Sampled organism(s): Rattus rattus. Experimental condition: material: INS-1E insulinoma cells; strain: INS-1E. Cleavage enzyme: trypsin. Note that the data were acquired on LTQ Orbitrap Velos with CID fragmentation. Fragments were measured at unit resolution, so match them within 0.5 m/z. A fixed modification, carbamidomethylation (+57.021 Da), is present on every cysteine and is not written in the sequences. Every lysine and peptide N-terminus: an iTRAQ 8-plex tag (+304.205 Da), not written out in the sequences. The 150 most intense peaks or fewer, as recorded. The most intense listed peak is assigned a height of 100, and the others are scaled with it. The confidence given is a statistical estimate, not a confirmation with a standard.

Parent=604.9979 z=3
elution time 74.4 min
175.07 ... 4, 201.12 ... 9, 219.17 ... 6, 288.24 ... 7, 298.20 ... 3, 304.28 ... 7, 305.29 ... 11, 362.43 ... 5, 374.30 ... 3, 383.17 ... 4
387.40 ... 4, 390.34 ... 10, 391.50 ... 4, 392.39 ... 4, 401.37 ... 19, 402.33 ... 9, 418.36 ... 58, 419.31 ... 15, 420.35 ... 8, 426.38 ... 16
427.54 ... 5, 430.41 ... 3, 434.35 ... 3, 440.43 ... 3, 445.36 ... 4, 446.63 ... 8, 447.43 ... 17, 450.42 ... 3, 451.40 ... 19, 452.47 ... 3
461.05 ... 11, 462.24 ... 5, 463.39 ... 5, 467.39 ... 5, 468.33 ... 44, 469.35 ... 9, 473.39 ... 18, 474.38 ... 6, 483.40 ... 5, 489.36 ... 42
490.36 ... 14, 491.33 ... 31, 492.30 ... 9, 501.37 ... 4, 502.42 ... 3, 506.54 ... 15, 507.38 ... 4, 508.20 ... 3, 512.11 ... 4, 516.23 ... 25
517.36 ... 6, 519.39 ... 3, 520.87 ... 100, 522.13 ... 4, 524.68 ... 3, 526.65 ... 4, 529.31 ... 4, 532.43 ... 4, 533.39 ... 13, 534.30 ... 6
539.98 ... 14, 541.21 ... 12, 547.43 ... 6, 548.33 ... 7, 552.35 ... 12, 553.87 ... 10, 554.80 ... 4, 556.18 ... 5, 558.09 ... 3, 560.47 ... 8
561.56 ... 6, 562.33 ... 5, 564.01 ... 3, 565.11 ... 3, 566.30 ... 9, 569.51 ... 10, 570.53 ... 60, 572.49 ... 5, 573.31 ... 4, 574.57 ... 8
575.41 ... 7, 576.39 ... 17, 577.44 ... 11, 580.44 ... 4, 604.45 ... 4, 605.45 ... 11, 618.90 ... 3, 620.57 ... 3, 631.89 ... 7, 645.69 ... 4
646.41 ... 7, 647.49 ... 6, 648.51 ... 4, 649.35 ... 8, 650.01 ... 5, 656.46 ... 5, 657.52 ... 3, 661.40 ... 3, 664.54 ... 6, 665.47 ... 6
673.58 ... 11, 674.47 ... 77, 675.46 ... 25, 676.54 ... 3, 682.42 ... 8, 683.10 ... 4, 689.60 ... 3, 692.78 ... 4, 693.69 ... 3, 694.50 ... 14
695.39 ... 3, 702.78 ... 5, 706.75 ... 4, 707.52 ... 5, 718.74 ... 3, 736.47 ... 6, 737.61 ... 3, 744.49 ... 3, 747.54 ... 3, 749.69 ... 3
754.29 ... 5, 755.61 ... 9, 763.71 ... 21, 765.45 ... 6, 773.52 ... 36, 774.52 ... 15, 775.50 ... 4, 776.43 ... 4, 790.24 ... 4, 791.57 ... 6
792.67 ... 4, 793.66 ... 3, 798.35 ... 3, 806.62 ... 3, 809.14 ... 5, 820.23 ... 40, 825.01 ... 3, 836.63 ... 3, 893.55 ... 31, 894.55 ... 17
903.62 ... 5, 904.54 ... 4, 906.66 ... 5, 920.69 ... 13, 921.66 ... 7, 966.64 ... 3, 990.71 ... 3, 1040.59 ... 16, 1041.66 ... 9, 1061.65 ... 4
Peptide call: YPEAQFVASDILR
Conf.: 99%
Mods: only the fixed ones | Error: -0.3 ppm | Backbone bonds with an ion: 9 of 12 | From protein: DnaJ homolog subfamily C member 7 (Dnajc7, A0A0G2K435) | Neutral mass: 1811.972 Da
Fragment matches:
* 288.24 = y2
* 401.37 = y3
* 674.47 = y6
* 773.52 = y7
* 920.69 = y8
* 461.05 = y8^2
* 560.47 = y10^2
* 673.58 = y12^2
* 468.33 = b1
* 694.50 = b3
* 765.45 = b4
* 893.55 = b5
* 1040.59 = b6
* 520.87 = b6^2
* 570.53 = b7^2
* 763.71 = b11^2
* 820.23 = b12^2
* 469.35 = b1+i
* 675.46 = y6+i
* 695.39 = b3+i
* 774.52 = y7+i
* 894.55 = b5+i
* 921.66 = y8+i
* 1041.66 = b6+i